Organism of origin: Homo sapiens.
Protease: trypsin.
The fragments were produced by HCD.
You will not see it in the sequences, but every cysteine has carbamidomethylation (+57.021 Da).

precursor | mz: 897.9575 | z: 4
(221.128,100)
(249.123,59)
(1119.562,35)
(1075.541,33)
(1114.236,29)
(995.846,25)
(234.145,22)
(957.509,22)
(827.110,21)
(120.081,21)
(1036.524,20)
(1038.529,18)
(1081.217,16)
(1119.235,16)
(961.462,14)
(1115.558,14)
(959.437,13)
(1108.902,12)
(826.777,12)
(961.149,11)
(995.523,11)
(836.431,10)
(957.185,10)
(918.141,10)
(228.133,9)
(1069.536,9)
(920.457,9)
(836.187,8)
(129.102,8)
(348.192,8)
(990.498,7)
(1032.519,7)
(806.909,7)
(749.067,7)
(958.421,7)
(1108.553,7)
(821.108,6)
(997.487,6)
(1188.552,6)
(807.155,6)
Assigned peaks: y2 234.145 | y22(3+) 826.777 | y25(3+) 957.185 | y26(3+) 995.523 | y27(3+) 1038.529 | y28(3+) 1081.217 | y29(3+) 1114.236 | b2 249.123 | b3 348.192 | b29(3+) 1119.235 | y1-H2O 129.102 | b19-H2O(2+) 1119.562 | a2 221.128 | internal VQ 228.133 | imm. F 120.081 | y22(3+)+i 827.110
Peptide: TFVQEDIYDEFVERSVARAKSRVVGNPFDSK (0.60) or anything else (0.40)
Neutral mass: 3587.801 Da